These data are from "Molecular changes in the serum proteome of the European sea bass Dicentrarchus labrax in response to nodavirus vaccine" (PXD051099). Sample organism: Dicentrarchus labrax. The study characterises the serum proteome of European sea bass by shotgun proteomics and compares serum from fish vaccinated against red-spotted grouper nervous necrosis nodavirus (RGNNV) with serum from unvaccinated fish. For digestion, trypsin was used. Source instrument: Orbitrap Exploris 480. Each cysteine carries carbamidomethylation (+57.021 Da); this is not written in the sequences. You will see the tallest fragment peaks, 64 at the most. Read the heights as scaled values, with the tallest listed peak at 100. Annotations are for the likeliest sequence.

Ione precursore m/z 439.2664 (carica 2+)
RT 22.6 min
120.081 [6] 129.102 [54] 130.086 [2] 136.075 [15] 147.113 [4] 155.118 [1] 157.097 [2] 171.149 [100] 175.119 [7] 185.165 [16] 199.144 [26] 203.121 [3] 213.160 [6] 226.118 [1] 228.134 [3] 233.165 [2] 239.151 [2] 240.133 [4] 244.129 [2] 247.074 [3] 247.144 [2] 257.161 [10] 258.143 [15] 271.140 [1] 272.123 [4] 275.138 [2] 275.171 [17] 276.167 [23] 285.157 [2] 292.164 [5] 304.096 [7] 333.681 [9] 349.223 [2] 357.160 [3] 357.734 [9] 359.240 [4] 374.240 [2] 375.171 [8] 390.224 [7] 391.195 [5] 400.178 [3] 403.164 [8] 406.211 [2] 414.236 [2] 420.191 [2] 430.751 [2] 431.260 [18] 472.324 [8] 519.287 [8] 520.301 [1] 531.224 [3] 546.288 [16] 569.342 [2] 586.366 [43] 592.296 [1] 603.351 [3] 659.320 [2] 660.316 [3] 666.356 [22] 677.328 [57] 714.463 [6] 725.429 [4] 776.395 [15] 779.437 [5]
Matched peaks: 175.119: y1 +R | 359.240: y3 +AL | 472.324: y4 +L | 586.366: y5 +N | 714.463: y6 +K | 357.734: y6++ | 292.164: b2 +YK | 406.211: b3 +N | 519.287: b4 +L | 569.342: y5-NH3 | 349.223: y6-NH3++ | 275.138: b2-NH3 | 430.751: prec-NH3++ | 136.075: imm(Y)
Plausible peptides:
  YKNLALR 95%
Mods: none; Chemical formula: C40H68N12O10; Monoisotopic mass: 876.5181 Da; Error: +0.1 ppm; Share of listed intensity explained: 18%; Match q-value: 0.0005; Organism: Dicentrarchus labrax; Peptide ends: one end was not made by the enzyme